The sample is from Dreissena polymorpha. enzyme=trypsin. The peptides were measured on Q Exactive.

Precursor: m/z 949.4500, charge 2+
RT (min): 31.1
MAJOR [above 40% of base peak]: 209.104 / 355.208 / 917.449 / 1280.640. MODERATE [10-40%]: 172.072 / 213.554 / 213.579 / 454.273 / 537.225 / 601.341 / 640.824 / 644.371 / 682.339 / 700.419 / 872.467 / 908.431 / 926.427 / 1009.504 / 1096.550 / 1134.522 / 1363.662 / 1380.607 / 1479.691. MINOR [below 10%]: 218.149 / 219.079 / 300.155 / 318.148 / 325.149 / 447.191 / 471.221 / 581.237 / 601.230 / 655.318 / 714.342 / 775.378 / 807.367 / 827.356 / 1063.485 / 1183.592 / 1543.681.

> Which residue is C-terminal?
The residue is lysine (K).

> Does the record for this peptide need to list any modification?
Yes, it carries oxidation on M6.

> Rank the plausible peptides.
GNLGEM(ox)PSSHGDVFVHAK
Estimated probability: 0.99

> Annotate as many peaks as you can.
172.072 b2+ | 209.104 int HA | 218.149 y2+ | 300.155 int LGE | 325.149 b4-NH3+ | 355.208 y3+ | 447.191 int LGEM(ox) | 454.273 y4+ | 471.221 b5+ | 601.230 b6-NH3+ | 601.341 y5+ | 640.824 y12++ | 682.339 y13-CH4SO++ | 700.419 y6+ | 714.342 y13++ | 775.378 y15-CH4SO++ | 807.367 y15++ | 872.467 y8+ | 917.449 prec-CH4SO++ | 1009.504 y9+ | 1096.550 y10+ | 1183.592 y11+ | 1280.640 y12+ | 1479.691 b15-CH4SO+ | 1543.681 b15+

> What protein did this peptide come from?
Dyp-type peroxidase C-terminal domain-containing protein (DPMN_065845, A0A9D4BSD4), residues 165 to 182.

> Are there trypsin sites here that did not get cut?
None were missed.